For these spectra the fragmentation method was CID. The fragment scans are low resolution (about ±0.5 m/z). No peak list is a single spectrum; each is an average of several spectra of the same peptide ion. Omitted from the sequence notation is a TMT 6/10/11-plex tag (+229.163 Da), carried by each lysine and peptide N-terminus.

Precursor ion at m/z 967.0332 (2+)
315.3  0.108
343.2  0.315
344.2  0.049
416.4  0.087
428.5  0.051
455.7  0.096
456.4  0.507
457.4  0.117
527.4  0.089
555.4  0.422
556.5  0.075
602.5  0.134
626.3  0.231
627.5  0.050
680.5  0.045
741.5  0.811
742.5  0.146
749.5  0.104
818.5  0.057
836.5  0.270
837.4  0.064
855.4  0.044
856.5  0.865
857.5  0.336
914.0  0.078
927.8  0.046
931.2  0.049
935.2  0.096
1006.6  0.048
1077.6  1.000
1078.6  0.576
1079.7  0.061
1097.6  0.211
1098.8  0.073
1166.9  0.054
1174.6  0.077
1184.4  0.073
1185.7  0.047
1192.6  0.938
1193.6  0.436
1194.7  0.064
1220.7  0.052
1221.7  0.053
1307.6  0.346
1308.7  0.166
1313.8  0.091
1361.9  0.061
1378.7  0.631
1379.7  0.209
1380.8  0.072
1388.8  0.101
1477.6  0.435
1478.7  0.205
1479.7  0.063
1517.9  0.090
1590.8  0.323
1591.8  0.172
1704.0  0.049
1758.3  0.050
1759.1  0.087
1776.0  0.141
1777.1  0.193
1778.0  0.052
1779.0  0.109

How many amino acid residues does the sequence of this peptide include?
15 residues long.

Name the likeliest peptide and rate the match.
LLVADDLQSFGEQLR
Confidence: almost certain

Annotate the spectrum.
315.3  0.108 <a1>
343.2  0.315 <b1>
344.2  0.049 <n/a>
416.4  0.087 <y3>
428.5  0.051 <n/a>
455.7  0.096 <n/a>
456.4  0.507 <b2>
457.4  0.117 <b2 iso1>
527.4  0.089 <a3>
555.4  0.422 <b3>
556.5  0.075 <b3 iso1>
602.5  0.134 <y5>
626.3  0.231 <b4>
627.5  0.050 <b4 iso1>
680.5  0.045 <n/a>
741.5  0.811 <b5>
742.5  0.146 <b5 iso1>
749.5  0.104 <y6>
818.5  0.057 <y7-H2O>
836.5  0.270 <y7>
837.4  0.064 <y7 iso1>
855.4  0.044 <n/a>
856.5  0.865 <b6>
857.5  0.336 <b6 iso1>
914.0  0.078 <n/a>
927.8  0.046 <n/a>
931.2  0.049 <n/a>
935.2  0.096 <n/a>
1006.6  0.048 <n/a>
1077.6  1.000 <y9>
1078.6  0.576 <y9 iso1>
1079.7  0.061 <n/a>
1097.6  0.211 <b8>
1098.8  0.073 <n/a>
1166.9  0.054 <n/a>
1174.6  0.077 <y10-H2O>
1184.4  0.073 <n/a>
1185.7  0.047 <n/a>
1192.6  0.938 <y10>
1193.6  0.436 <y10 iso1>
1194.7  0.064 <n/a>
1220.7  0.052 <n/a>
1221.7  0.053 <n/a>
1307.6  0.346 <y11>
1308.7  0.166 <y11 iso1>
1313.8  0.091 <b10-H2O>
1361.9  0.061 <n/a>
1378.7  0.631 <y12>
1379.7  0.209 <y12 iso1>
1380.8  0.072 <n/a>
1388.8  0.101 <b11>
1477.6  0.435 <y13>
1478.7  0.205 <y13 iso1>
1479.7  0.063 <n/a>
1517.9  0.090 <b12>
1590.8  0.323 <y14>
1591.8  0.172 <y14 iso1>
1704.0  0.049 <n/a>
1758.3  0.050 <n/a>
1759.1  0.087 <b14>
1776.0  0.141 <n/a>
1777.1  0.193 <n/a>
1778.0  0.052 <n/a>
1779.0  0.109 <n/a>

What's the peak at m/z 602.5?
The peak at m/z 602.5 comes from y5, that is, the last 5 residues (GEQLR), charge 1+.

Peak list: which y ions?
y3, y5, y6, y7, y9, y10, y11, y12, y13 and y14.

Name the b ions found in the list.
b1, b2, b3, b4, b5, b6, b8, b11, b12 and b14.